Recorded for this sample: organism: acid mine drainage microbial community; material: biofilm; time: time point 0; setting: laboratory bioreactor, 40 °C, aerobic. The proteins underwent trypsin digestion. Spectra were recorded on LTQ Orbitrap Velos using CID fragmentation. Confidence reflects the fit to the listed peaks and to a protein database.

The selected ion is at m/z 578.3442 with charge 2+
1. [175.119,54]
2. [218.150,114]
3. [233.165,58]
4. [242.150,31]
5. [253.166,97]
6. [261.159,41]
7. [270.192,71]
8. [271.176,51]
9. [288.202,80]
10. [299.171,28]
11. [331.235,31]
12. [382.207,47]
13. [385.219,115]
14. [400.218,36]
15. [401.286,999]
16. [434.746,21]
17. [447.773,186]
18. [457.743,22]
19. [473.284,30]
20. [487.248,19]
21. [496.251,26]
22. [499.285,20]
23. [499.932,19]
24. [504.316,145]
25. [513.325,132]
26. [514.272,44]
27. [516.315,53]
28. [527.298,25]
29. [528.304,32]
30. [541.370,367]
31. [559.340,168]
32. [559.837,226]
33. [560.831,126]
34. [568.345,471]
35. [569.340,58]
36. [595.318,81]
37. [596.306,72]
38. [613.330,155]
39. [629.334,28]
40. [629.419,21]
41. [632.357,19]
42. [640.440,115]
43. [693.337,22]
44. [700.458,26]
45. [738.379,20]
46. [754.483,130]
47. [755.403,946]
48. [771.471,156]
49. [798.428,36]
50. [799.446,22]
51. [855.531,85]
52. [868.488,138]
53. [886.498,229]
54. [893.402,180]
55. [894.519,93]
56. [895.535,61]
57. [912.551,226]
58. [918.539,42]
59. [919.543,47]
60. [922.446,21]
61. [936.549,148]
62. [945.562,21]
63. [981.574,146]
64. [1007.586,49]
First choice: LRDAAIDILR - high, 99%
Calculated mass: 1154.6772 Da
Precursor error: -2.9 ppm
Share of listed intensity explained: 44%
Neutral mass: 1154.674 Da
Order not fixed by the main ion series: L1-R2
Assigned peaks:
401.286	y3
755.403	b7
886.498	y8
771.471	y7
981.574	b9
868.488	b8
385.219	b3
253.166	b2-17
288.202	y2
270.192	b2
569.340	precursor-18^2
175.119	y1
516.315	y4
271.176	y2-17
527.298	b5
434.746	b8^2
738.379	b7-17
499.285	y4-17